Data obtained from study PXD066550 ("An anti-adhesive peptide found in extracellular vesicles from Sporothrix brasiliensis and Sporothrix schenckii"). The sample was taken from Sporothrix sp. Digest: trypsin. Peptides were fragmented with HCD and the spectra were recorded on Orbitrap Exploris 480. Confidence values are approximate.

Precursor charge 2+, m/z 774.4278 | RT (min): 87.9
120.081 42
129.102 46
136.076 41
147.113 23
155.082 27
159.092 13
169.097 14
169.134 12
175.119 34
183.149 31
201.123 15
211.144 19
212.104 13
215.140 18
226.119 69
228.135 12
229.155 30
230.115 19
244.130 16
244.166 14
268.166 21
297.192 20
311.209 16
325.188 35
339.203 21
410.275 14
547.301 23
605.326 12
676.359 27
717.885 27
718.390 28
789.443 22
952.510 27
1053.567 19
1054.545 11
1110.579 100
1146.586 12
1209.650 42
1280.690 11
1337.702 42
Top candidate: LPGAVGTYLALTSER, probability 99%
Modified residues: none
Elemental formula: C69H114N18O22
Theoretical neutral mass: 1546.8355 Da
Backbone bonds with an ion: 11 of 14
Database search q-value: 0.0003
Order not fixed by the main ion series: L11-E14
Identified fragments:
- Y immonium, 136.076
- internal-PG, 155.082
- y1, 175.119
- a2, 183.149
- b2, 211.144
- internal-LT, 215.140
- internal-PGA, 226.119
- internal-GAV, 228.135
- b3, 268.166
- a4, 311.209
- internal-PGAV, 325.188
- b4, 339.203
- y5, 605.326
- y6, 676.359
- y14 2+, 717.885
- y14 2+ isotope, 718.390
- y7, 789.443
- y8, 952.510
- y9, 1053.567
- y10, 1110.579
- y11, 1209.650
- y12, 1280.690
- y13, 1337.702